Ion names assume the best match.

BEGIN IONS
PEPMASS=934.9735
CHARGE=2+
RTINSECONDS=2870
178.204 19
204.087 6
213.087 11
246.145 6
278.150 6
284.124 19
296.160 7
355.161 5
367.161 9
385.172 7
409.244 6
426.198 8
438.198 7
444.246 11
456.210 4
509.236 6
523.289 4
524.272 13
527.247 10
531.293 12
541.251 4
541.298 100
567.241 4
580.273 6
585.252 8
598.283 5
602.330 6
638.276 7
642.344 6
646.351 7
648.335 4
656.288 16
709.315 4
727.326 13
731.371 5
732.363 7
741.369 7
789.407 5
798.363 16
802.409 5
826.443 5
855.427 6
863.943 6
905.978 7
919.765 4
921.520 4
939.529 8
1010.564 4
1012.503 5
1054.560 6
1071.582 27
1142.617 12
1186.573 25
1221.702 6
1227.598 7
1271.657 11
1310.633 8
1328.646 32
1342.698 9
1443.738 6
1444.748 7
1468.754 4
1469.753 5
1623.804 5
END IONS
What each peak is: y2 +LN (246.15); y4 +PT (444.25); y5 +P (541.30); y6 +T (642.34); y7 +F (789.41); y10 +PKG (1071.58); y11 +A (1142.62); y12 +E (1271.66); y13 +A (1342.70); y14 +T (1443.74); y17^2+ +PDA (863.94); b4 (355.16); b5 +A (426.20); b6 +T (527.25); b7 +A (598.28); b8 +E (727.33); b9 +A (798.36); b13 (1227.60); b14 +T (1328.65); b17 +PPT (1623.80); y5-H2O (523.29); y5-NH3 (524.27); y10-NH3 (1054.56); y17-NH3^2+ (855.43); b6-H2O (509.24); b7-H2O (580.27); b8-H2O (709.32); b14-H2O (1310.63); internal-PD (213.09); internal-TPP-H2O (278.15); internal-APD (284.12); internal-TPP (296.16); internal-PDAT (385.17); internal-PPTL (409.24); internal-PDATA (456.21); internal-PKGFT (531.29); internal-PDATAE (585.25); y14 iso1 (1444.75)
Putative peptide: AAPDATAEAPKGFTPPTLN - 99%
Mods: none
Calculated monoisotopic mass: 1867.9316 Da
Matched intensity: 70%
Species: Physcomitrium patens
Measured neutral mass: 1867.932 Da
Order not shown by the fragments: P3-D4, P10-G12, P16-T17, L18-N19

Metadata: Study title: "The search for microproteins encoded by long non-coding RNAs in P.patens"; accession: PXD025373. The sample originates from Physcomitrium patens. Sample details: material: gametophore; extract: endogenous peptides. No enzymatic digestion preceded the measurement of these peptides. Instrument: Q Exactive HF; fragmentation: HCD.